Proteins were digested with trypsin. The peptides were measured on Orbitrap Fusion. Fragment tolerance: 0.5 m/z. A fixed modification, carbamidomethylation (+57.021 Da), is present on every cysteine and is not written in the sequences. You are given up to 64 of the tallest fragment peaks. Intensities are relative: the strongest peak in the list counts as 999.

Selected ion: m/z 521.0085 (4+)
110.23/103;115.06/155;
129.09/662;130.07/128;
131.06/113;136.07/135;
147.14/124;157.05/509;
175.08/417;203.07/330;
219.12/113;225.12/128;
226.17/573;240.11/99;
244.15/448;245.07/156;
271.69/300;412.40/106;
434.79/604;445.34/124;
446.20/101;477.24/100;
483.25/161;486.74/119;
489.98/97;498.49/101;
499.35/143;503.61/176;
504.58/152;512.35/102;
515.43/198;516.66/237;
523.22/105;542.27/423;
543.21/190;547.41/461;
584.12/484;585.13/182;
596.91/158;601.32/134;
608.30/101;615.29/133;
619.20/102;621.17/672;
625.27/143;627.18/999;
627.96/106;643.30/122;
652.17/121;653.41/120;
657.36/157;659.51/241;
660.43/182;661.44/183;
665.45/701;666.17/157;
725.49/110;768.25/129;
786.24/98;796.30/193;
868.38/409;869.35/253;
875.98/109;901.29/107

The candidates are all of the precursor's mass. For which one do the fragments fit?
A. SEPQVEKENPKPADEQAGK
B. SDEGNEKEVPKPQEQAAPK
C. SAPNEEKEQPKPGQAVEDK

B; SDEGNEKEVPKPQEQAAPK. In terms of matched b and y ions, the counts are 3 for A, 18 for B and 8 for C.

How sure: confident, 99%
Peak labels: 147.14 [y1+], 244.15 [y2+], 643.30 [y6+], 868.38 [y8+], 434.79 [y8++], 547.41 [y10++], 596.91 [y11++], 661.44 [y12++], 725.49 [y13++], 584.12 [y16+++], 627.18 [y17+++], 665.45 [y18+++], 203.07 [b2+], 445.34 [b8++], 129.09 [y1-H2O+], 226.17 [y2-H2O+], 175.08 [a2+], 516.66 [precursor-H2O++++], 869.35 [y8+ M+1]